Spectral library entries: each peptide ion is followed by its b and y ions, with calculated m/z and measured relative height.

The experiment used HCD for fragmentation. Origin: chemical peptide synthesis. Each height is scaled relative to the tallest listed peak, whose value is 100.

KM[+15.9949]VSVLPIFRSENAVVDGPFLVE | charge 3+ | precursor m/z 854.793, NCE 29
148.060 14 y1
247.129 24 y2
276.138 1 b2
360.213 3 y3
375.206 2 b3
561.307 3 b5
594.352 3 b10²⁺
604.334 2 y5
661.356 2 y6
674.391 8 b6
702.389 1 b12²⁺
759.411 6 b13²⁺
776.383 2 y7
794.929 28 b14²⁺
844.464 75 b15²⁺
875.451 2 y8
893.998 45 b16²⁺
951.511 29 b17²⁺
980.022 100 b18²⁺
1028.548 3 b19²⁺
1045.556 2 y10
1102.083 51 b20²⁺
1158.625 15 b21²⁺
1159.599 5 y11

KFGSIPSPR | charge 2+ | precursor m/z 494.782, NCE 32
175.119 6 y1
272.172 3 y2
276.171 9 b2
333.192 2 b3
359.204 5 y3
420.224 1 b4
456.257 61 y4
533.308 6 b5
569.341 9 y5
656.373 10 y6
713.394 100 y7
717.393 1 b7
860.462 98 y8

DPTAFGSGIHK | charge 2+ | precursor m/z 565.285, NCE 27
147.113 12 y1
213.087 20 b2
284.172 19 y2
314.135 38 b3
373.203 8 y7²⁺
385.172 30 b4
397.256 1 y3
408.722 3 y8²⁺
454.277 6 y4
459.246 19 y9²⁺
492.233 3 b10²⁺
507.772 83 y10²⁺
532.240 18 b5
541.309 9 y5
589.262 4 b6
598.331 66 y6
676.294 2 b7
733.315 2 b8
745.399 100 y7
816.436 50 y8
846.399 4 b9
917.484 29 y9
983.458 7 b10

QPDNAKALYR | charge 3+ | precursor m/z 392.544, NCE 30
175.119 17 y1
325.703 9 y5²⁺
338.182 37 y2
361.221 8 y6²⁺
418.243 10 y7²⁺
451.266 41 y3
475.756 18 y8²⁺
522.303 100 y4
524.283 7 y9²⁺
650.398 16 y5
721.436 7 y6

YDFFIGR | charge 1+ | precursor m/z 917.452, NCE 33
175.119 20 y1
232.140 6 y2
279.098 14 b2
345.224 4 y3
426.166 36 b3
573.234 9 b4
639.361 100 y5
754.388 4 y6

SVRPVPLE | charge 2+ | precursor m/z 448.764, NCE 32
148.060 26 y1
187.108 2 b2
261.145 4 y2
270.169 3 b5²⁺
318.695 10 b6²⁺
343.209 9 b3
358.197 10 y3
440.262 4 b4
539.330 100 b5
636.383 2 b6
710.420 3 y6
749.467 21 b7

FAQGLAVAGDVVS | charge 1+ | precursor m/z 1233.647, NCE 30
219.113 17 b2
347.171 40 b3
404.193 34 b4
517.277 51 b5
588.314 100 b6
646.341 9 y7
687.382 66 b7
758.420 32 b8
930.468 29 b10
1015.542 21 y11
1029.536 15 b11

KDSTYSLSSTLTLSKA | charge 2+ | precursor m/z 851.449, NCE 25
218.150 50 y2
305.182 100 y3
907.509 50 y9
1107.626 50 y11

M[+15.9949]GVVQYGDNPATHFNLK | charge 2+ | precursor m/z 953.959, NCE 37
147.113 6 y1
205.064 50 b2
260.197 5 y2
304.133 100 b3
374.240 11 y3
403.201 12 b4
464.256 2 y8²⁺
521.308 13 y4
531.260 3 b5
658.367 23 y5
759.415 12 y6
830.452 1 y7
927.505 20 y8
1041.548 9 y9
1156.575 1 y10
1213.596 12 y11
1376.659 10 y12
1504.718 2 y13
1603.786 2 y14

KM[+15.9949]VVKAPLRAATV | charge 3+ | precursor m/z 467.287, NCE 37
118.086 37 y1
219.134 16 y2
276.138 12 b2
337.207 10 b6²⁺
364.227 31 y7²⁺
375.206 18 b3
463.793 2 y9²⁺
474.274 21 b4
513.327 3 y10²⁺
517.309 15 y5
520.326 1 b9²⁺
555.844 2 b10²⁺
602.369 5 b5
630.393 25 y6
636.379 1 y12²⁺
641.887 2 b12²⁺
673.407 2 b6
727.446 100 y7
798.483 23 y8
926.578 6 y9
1025.647 2 y10